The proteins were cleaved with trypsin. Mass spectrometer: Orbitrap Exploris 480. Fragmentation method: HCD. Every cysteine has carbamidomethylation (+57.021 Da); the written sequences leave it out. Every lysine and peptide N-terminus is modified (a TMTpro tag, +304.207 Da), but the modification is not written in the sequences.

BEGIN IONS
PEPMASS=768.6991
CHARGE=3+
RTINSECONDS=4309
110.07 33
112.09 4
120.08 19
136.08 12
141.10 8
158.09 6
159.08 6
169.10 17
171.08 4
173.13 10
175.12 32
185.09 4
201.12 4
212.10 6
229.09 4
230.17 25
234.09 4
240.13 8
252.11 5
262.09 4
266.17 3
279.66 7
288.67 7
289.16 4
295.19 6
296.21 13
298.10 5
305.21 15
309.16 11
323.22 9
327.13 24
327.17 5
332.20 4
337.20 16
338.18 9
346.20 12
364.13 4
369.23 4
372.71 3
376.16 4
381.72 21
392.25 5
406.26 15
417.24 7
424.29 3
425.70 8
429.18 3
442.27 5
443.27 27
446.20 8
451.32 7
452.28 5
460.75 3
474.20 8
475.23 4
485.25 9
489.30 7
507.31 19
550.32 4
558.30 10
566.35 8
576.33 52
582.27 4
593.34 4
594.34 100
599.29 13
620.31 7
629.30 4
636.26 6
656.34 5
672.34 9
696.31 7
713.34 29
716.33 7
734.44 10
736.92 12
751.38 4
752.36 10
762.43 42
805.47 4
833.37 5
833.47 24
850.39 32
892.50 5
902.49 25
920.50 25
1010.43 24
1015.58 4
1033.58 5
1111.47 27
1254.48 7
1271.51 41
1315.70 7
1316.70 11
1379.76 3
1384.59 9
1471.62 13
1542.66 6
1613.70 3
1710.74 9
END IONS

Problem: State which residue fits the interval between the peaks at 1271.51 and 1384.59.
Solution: A gap of 113.08 fits leucine or isoleucine (L/I), residue mass 113.08.

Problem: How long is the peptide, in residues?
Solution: 17 residues in total.

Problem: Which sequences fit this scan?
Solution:
- TTSPAASICTCHNNFYR (confidence 99%)

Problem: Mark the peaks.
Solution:
m/z 594.34: b3
m/z 576.33: b3-H2O
m/z 762.43: b5
m/z 1271.51: y9
m/z 110.07: immonium H
m/z 850.39: y6
m/z 175.12: y1
m/z 713.34: y5
m/z 1111.47: y8
m/z 920.50: b7
m/z 902.49: b7-H2O
m/z 1010.43: y7
m/z 833.47: b6
m/z 120.08: immonium F
m/z 507.31: b2
m/z 169.10: int PA
m/z 406.26: b1
m/z 305.21: whole tag
m/z 599.29: y4
m/z 1471.62: y11
m/z 136.08: immonium Y
m/z 734.44: a5
m/z 173.13: int SI-CO
m/z 1384.59: y10
m/z 485.25: y3
m/z 1710.74: y14
m/z 338.18: y2
m/z 566.35: a3
m/z 240.13: int PAA
m/z 141.10: int PA-CO
m/z 425.70: y6 2+
m/z 1254.48: y9-NH3
m/z 696.31: y5-NH3
m/z 489.30: b2-H2O
m/z 1542.66: y12
m/z 158.09: y1-NH3
m/z 636.26: y9 2+
m/z 159.08: int AS
m/z 892.50: a7
m/z 327.17: int SPAA
m/z 252.11: int HN
m/z 833.37: y6-NH3
m/z 298.10: int CH
m/z 1033.58: b8
m/z 1015.58: b8-H2O
m/z 262.09: int CT
m/z 376.16: int NNF
m/z 112.09: immonium R-NH3
m/z 229.09: int NN
m/z 234.09: int CT-CO
m/z 805.47: a6
m/z 185.09: int SP
m/z 201.12: int SI
m/z 582.27: y4-NH3
m/z 1613.70: y13

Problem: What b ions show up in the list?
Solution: b1, b2, b3, b5, b6, b7 and b8.

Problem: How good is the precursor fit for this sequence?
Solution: Taking 768.6989 as the calculated m/z, the error equals +0.3 ppm.

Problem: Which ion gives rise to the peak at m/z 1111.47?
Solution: The ion observed at m/z 1111.47 is y8. It represents the last 8 residues (TCHNNFYR), charge 1+.